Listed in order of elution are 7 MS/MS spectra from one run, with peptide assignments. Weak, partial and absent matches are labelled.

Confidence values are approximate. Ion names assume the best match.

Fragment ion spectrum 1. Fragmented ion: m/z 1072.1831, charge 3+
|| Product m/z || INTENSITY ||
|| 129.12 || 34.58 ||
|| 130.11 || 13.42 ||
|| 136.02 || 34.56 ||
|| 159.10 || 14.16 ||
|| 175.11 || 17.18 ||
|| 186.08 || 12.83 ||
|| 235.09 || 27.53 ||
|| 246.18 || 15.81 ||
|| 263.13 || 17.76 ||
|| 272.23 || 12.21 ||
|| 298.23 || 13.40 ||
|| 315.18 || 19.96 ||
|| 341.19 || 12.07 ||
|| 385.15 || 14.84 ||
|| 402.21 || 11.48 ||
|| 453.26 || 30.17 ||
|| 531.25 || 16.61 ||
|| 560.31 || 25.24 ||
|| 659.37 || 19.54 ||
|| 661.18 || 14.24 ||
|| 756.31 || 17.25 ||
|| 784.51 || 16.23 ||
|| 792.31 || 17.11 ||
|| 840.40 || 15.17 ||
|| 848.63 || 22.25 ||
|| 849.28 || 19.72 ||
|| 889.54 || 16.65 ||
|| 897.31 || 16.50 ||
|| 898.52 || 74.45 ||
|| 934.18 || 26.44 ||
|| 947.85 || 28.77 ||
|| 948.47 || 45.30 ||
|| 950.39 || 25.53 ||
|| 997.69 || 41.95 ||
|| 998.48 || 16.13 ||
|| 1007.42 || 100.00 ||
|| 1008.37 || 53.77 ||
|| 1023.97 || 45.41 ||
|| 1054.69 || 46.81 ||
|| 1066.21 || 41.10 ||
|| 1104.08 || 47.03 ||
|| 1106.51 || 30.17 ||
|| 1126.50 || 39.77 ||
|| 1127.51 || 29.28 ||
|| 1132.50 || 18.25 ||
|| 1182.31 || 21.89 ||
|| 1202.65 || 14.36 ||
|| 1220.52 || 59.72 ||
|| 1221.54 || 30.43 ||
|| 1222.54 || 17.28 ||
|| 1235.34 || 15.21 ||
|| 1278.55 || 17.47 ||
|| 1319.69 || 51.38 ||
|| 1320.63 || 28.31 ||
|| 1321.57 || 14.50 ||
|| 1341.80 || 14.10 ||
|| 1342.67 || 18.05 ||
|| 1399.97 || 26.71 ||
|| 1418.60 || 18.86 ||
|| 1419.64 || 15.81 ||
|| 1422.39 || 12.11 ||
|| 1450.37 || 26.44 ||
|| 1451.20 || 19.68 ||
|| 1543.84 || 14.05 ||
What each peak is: 175.11 y1, 402.21 y4, 661.18 y6, 792.31 y7, 950.39 y9, 1007.42 y10, 1106.51 y11, 1220.52 y12, 1319.69 y13, 1418.60 y14, 1278.55 y24++, 1399.97 y26++, 1450.37 y27++, 315.18 b2, 531.25 b4, 784.51 b13++, 849.28 b14++, 898.52 b15++, 947.85 b16++, 997.69 b17++, 1054.69 b18++, 1104.08 b19++, 1132.50 b20++, 385.15 y4-NH3, 659.37 b5 or b17-H2O+++, 1202.65 b22-H2O++ or b10, 136.02 immonium Y, 159.10 immonium W, 1008.37 y10 isotope, 1221.54 y12 isotope, 1320.63 y13 isotope, 1419.64 y14 isotope
Likeliest peptide: KWTDQSGQDRYTTEVVVNVGGTMQMLGGR isolated at M+1
Posterior probability: 35%
Runners-up: KWTDQSGQDRYTTEVVVN[+0.9840]VGGTMQMLGGR, probability 20%; KWTDQSGQ[+0.9840]DRYTTEVVVNVGGTMQMLGGR, probability 20%
Precursor neutral mass: 3213.527 Da (M+1 peak)

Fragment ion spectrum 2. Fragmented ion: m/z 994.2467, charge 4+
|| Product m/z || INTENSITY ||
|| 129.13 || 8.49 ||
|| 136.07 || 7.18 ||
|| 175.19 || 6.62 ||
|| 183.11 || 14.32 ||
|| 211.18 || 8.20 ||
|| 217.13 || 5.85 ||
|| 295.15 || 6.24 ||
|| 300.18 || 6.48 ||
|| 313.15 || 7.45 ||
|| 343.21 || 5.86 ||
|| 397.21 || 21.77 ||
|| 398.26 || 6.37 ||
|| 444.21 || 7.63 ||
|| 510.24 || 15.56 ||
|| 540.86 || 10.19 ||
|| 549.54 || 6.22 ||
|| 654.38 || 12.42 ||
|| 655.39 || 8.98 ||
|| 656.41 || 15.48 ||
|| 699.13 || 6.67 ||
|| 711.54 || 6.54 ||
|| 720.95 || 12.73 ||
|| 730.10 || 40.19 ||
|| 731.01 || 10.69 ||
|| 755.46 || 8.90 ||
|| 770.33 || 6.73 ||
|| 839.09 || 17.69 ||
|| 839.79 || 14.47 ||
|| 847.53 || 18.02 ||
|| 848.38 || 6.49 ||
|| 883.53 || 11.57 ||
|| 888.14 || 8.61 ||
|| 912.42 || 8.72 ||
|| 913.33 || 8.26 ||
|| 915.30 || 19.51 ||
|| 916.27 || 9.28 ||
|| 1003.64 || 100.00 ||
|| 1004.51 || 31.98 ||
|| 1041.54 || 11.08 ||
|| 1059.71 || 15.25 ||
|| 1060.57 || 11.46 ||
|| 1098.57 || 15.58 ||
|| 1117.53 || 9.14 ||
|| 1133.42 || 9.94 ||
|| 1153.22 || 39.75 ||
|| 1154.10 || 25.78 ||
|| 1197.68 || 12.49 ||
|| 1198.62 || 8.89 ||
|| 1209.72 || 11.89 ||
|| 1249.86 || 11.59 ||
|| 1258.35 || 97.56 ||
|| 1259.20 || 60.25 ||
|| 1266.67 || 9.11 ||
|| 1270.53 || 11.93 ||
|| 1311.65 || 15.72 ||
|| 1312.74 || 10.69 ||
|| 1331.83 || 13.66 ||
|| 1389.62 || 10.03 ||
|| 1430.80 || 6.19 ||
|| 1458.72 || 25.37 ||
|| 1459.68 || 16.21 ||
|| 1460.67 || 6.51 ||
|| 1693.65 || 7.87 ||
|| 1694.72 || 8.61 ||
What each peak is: 175.19 y1, 510.24 y9++, 1133.42 y10, 1270.53 y11, 1693.65 y14, 847.53 y14++, 1003.64 y17++, 1153.22 y20++, 1209.72 y21++, 1258.35 y22++, 839.09 y22+++, 1331.83 y23++, 888.14 y23+++, 343.21 b3, 444.21 b4, 654.38 b6, 755.46 b7, 883.53 b8, 1041.54 b10, 1098.57 b11, 1197.68 b12, 1311.65 b13, 656.41 b13++, 1458.72 b14, 730.10 b14++, 1430.80 a14, 136.07 immonium Y, 1198.62 b12 isotope, 1312.74 b13 isotope, 1459.68 b14 isotope, 1694.72 y14 isotope
Likeliest peptide: VSRTPITQGTGVNFPIGEIPSQPYYHDMNSGVNLQR isolated at M+1
Posterior probability: 85%
From protein: Nuclear factor 1 B-type (Nfib, P97863) | Precursor neutral mass: 3972.958 Da (M+1 peak) | Residues whose order the peaks leave open: V1-R3, P5-I6, G9-T10, G17-I19, P20-Q22, P23-Y25, M28-Q35

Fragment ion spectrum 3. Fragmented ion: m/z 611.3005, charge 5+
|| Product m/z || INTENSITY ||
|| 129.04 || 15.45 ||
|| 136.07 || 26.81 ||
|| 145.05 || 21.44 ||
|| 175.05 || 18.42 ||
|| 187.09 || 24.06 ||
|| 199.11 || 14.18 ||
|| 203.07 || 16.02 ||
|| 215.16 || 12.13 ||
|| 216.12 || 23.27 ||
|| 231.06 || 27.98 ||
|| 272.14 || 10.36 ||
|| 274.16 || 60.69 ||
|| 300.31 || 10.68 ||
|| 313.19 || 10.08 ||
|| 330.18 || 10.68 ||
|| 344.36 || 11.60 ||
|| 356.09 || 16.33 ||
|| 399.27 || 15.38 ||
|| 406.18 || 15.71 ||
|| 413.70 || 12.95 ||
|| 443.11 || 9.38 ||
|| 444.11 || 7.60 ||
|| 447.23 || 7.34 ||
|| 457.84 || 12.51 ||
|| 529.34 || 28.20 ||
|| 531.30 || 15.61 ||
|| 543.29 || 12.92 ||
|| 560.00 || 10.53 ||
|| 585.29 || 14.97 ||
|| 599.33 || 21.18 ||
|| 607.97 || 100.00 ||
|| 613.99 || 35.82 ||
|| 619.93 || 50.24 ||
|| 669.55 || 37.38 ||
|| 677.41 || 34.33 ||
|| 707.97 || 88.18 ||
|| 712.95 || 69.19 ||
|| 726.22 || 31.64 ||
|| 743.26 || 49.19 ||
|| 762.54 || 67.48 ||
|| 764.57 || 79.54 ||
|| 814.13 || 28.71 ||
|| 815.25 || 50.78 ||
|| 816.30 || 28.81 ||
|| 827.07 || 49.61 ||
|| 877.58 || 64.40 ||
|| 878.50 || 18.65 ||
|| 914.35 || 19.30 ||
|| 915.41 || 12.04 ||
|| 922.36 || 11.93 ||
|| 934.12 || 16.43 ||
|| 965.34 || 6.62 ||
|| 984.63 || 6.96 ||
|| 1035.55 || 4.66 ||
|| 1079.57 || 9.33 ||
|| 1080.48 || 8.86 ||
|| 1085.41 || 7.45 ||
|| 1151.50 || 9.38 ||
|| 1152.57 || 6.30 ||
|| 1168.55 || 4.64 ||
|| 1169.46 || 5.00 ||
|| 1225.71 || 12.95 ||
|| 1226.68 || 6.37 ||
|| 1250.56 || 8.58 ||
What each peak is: 175.05 y1, 274.16 y2, 406.18 y7++, 619.93 y11++, 677.41 y12++, 712.95 y13++, 762.54 y14++, 827.07 y15++, 877.58 y16++, 934.12 y17++, 984.63 y18++, 356.09 b3, 443.11 b4, 743.26 b7, 1085.41 b10, 543.29 b10++, 815.25 b15++, 726.22 b7-NH3, 1168.55 b11-H2O, 1169.46 b11-NH3, 607.97 p-H2O^5
Likeliest peptide: FAHSN[+0.9840]GQLNDTLTEVADGTLRDLGHDVR
Posterior probability: 80%
Runners-up: FAHSNGQ[+0.9840]LNDTLTEVADGTLRDLGHDVR, probability 15%
The fragments leave the site open.
Precursor neutral mass: 3051.466 Da

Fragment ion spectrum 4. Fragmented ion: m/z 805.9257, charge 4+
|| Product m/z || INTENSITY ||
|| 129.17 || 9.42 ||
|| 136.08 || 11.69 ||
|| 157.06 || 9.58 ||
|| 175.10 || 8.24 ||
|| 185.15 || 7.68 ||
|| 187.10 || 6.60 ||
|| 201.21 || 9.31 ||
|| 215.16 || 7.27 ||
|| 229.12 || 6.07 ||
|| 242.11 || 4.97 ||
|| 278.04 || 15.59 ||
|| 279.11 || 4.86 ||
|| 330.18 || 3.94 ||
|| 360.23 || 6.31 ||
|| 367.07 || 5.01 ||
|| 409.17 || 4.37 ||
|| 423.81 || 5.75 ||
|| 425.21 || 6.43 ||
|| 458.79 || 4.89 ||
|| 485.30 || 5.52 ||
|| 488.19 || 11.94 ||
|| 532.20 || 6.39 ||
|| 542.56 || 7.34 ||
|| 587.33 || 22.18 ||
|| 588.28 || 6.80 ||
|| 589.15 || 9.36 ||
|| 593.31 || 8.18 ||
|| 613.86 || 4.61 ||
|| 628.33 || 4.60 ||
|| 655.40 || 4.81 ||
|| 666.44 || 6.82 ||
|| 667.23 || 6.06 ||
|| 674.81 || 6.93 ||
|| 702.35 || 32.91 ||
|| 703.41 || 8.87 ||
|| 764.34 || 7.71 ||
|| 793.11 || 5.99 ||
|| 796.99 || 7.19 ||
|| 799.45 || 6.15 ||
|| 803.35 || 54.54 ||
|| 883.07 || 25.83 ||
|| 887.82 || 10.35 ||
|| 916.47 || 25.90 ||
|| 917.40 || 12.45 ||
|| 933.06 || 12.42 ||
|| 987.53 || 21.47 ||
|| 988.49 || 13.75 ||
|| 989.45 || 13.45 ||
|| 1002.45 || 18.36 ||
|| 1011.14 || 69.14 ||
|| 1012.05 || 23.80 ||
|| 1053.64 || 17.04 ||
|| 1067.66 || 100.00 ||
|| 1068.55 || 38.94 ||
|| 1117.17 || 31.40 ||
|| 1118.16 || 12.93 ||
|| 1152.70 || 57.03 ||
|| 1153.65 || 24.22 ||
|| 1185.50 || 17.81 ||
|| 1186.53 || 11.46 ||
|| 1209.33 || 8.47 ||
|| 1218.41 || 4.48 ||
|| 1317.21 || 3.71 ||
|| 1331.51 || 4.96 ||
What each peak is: 175.10 y1, 360.23 y3, 488.19 y4, 587.33 y5, 702.35 y6, 803.35 y7, 916.47 y8, 458.79 y8++, 987.53 y9, 201.21 b2, 933.06 b15++, 1011.14 b17++, 1067.66 b18++, 1117.17 b19++, 1152.70 b20++, 1209.33 b21++, 1317.21 b23++, 157.06 y1-H2O, 229.12 y2-NH3, 1002.45 b17-NH3++ or b17-H2O++, 136.08 immonium Y, 588.28 y5 isotope, 703.41 y6 isotope, 917.40 y8 isotope, 988.49 y9 isotope
Likeliest peptide: EAIYRQLDQTTQRFNVGLVAITDVQNAR isolated at M+1
Posterior probability: 85%
Precursor neutral mass: 3219.674 Da (M+1 peak) | Residues whose order the peaks leave open: E1-A2, I3-N15, V16-G17, N26-A27

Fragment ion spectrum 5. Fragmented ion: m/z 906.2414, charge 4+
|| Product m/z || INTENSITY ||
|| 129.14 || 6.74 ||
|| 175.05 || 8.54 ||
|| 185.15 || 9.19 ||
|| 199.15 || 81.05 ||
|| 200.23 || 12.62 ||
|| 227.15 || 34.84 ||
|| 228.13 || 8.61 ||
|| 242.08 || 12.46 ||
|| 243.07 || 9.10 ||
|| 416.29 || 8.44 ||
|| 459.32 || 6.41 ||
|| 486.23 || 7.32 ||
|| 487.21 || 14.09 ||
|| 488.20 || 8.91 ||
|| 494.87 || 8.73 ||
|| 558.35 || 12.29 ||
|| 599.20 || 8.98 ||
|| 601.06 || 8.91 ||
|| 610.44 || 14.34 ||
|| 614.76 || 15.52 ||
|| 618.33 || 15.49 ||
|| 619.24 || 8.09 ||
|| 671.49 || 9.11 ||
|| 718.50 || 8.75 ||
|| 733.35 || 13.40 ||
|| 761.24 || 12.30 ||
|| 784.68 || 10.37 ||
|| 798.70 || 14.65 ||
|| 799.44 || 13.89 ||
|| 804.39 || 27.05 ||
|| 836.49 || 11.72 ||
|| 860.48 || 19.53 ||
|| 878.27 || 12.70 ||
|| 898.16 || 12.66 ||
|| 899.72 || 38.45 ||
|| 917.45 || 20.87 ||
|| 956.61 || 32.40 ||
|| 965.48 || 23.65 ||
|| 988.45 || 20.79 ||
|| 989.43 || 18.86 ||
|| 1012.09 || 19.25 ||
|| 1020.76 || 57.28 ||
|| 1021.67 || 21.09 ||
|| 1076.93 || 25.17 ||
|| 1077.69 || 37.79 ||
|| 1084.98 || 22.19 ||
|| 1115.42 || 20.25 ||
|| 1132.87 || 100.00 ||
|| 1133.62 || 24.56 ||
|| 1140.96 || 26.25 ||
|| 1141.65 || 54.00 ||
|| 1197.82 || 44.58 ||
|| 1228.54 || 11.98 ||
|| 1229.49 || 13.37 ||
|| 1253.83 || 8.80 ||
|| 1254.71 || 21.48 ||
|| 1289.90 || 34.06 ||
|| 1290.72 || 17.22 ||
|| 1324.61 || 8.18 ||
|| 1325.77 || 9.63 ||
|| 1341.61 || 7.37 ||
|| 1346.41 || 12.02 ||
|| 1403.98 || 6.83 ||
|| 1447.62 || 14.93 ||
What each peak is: 175.05 y1, 416.29 y3, 618.33 y5, 733.35 y6, 804.39 y7, 917.45 y8, 459.32 y8++, 988.45 y9, 494.87 y9++, 1229.49 y11, 899.72 y16++, 956.61 y17++, 1020.76 y18++, 1076.93 y19++, 718.50 y19+++, 1140.96 y20++, 761.24 y20+++, 1197.82 y21++, 1254.71 y22++, 836.49 y22+++, 1289.90 y23++, 1346.41 y24++, 1403.98 y25++, 1447.62 y26++, 965.48 y26+++, 1132.87 y31+++, 227.15 b2, 486.23 b5, 1115.42 b11, 558.35 b11++, 1228.54 b12, 1341.61 b13, 671.49 b13++, 1324.61 b13-NH3, 199.15 a2, 619.24 y5 isotope
Likeliest peptide: LIGSDDQSDIALLQIQNPSK[+42.0106]LTQIAIADSDKLR
Posterior probability: 75%
Precursor neutral mass: 3620.936 Da

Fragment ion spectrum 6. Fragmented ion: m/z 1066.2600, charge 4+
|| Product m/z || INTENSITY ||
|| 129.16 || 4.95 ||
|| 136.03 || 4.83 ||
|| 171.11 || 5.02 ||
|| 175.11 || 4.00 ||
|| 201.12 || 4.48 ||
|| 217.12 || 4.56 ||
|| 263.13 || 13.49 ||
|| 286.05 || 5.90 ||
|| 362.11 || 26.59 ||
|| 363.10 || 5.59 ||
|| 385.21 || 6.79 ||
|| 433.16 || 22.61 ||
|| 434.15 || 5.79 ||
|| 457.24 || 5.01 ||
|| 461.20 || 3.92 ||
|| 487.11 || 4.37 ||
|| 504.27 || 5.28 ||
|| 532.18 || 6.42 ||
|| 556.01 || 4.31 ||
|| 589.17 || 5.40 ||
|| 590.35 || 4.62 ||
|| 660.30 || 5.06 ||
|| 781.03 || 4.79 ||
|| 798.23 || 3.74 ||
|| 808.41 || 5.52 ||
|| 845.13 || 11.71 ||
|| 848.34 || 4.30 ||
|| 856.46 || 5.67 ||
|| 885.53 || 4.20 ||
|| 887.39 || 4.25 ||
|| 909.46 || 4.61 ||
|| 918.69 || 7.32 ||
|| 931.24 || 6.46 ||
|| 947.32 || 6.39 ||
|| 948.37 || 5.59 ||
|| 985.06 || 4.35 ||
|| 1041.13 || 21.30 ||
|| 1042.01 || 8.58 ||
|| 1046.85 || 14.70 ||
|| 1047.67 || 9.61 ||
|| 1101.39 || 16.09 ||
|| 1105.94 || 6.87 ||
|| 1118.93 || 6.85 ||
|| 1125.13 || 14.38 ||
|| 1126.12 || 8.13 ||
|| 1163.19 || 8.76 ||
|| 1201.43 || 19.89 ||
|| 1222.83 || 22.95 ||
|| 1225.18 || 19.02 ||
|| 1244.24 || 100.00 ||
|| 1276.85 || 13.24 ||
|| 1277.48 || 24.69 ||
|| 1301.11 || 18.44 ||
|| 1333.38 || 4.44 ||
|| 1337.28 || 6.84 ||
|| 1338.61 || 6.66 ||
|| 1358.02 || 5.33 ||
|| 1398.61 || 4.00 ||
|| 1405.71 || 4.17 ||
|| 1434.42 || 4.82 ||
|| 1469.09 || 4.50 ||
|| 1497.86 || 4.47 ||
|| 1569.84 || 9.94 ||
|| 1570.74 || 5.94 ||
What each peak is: 175.11 y1, 1398.61 y12, 1338.61 y23++, 1244.24 y33+++, 1277.48 y34+++, 263.13 b2, 362.11 b3, 433.16 b4, 532.18 b5, 589.17 b6, 660.30 b7, 504.27 a5, 1301.11 y35+++ or b35+++, 136.03 immonium Y, 434.15 b4 isotope
Likeliest peptide: FDVAVGANDAYGQYDENLVQRVPKDVFM[+15.9949]GVDELQ[+0.9840]VGMR
Posterior probability: 30%
Runners-up: FDVAVGANDAYGQYDEN[+0.9840]LVQRVPKDVFM[+15.9949]GVDELQVGMR, probability 15%; FDVAVGAN[+0.9840]DAYGQYDENLVQRVPKDVFM[+15.9949]GVDELQVGMR, probability 15%; FDVAVGANDAYGQYDENLVQ[+0.9840]RVPKDVFM[+15.9949]GVDELQVGMR, probability 5%
The fragments leave the site open.
Precursor neutral mass: 4261.011 Da

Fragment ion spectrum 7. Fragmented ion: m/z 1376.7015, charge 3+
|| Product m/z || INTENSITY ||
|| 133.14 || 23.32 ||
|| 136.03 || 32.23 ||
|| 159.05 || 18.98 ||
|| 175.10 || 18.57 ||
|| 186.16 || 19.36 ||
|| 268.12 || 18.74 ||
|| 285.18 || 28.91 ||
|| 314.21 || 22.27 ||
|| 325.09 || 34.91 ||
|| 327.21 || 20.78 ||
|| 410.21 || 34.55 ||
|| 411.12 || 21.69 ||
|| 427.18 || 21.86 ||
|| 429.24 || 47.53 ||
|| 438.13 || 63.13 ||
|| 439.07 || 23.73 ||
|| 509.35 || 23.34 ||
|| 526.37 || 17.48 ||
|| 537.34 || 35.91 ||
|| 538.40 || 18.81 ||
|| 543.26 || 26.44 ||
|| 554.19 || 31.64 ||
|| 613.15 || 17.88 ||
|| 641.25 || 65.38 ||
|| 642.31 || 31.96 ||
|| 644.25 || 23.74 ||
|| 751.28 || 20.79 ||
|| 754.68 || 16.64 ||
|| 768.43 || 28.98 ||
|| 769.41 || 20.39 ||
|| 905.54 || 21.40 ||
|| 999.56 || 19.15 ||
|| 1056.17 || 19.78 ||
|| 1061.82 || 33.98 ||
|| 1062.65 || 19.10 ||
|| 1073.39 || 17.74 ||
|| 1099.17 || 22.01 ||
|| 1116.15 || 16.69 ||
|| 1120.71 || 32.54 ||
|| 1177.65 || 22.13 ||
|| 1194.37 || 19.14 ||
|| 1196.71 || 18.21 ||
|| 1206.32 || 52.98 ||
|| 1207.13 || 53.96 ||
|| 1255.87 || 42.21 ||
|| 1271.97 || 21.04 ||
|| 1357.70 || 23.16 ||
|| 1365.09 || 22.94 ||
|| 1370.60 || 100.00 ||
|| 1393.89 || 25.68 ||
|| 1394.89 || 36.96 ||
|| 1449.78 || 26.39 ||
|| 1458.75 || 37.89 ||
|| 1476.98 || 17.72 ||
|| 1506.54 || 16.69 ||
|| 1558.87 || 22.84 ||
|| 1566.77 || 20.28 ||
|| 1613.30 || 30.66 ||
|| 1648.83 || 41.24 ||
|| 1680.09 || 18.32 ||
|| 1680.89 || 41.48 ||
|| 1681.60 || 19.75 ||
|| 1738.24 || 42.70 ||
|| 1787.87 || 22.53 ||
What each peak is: 429.24 y4, 543.26 y5, 644.25 y6, 1056.17 y19++, 1177.65 y22++, 1206.32 y23++, 1255.87 y24++, 1393.89 y26++, 1680.09 y31++, 186.16 b2, 285.18 b3, 554.19 b6, 327.21 b7++, 768.43 b8, 268.12 b3-NH3, 537.34 b6-NH3, 999.56 b20-H2O++, 526.37 a6, 314.21 y3-H2O or a4, 136.03 immonium Y
Likeliest peptide: QGVGLVVDPM[+15.9949]SLQYLVGGSVDYTEGLEGSRFIVTNPNAK isolated at M+2
Posterior probability: 85%
Precursor neutral mass: 4127.083 Da (M+2 peak) | Residues whose order the peaks leave open: Q1-G2, G4-V6, P9-Q13, Y14-L15, G18-V20, D21-V33, P36-K39

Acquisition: Digestion: trypsin. The fragmentation method was HCD, and the measurements were made on Orbitrap Fusion. The fragment scans are low resolution (about ±0.5 m/z).